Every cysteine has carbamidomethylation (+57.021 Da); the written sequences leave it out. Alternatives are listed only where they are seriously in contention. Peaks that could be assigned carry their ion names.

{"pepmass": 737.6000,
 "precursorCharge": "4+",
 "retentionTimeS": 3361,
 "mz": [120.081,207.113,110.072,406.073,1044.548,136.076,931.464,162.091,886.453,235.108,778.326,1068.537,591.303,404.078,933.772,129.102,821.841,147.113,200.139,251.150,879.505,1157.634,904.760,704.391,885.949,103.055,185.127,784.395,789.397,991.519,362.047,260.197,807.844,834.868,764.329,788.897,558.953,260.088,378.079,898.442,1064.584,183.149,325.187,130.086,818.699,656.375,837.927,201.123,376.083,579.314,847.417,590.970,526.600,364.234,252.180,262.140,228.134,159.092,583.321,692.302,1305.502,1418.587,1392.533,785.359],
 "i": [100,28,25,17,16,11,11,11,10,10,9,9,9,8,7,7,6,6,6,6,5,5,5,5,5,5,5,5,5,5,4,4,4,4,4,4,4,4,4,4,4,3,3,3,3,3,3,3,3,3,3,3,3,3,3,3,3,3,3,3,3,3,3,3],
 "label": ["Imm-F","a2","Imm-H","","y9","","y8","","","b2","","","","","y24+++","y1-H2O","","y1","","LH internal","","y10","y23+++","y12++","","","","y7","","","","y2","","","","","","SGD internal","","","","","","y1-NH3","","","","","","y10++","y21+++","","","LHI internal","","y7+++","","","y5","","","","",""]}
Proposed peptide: FSGDLDDQTCREDLHILFSNHGEIK as its M+1 isotope [probable]
Elemental formula: C126H192N36O44S
Monoisotopic mass: 2945.3614 Da
Matched intensity: 55%
Bonds covered: 11 of 24
Protein match: Lupus La protein (SSB, P05455)

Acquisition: The sample originates from Homo sapiens. The sample: strain: HEK293; material: cells; method: SILAC labelling; fraction: 07. Peptides were generated by digestion with trypsin. Which fragmentation method? HCD.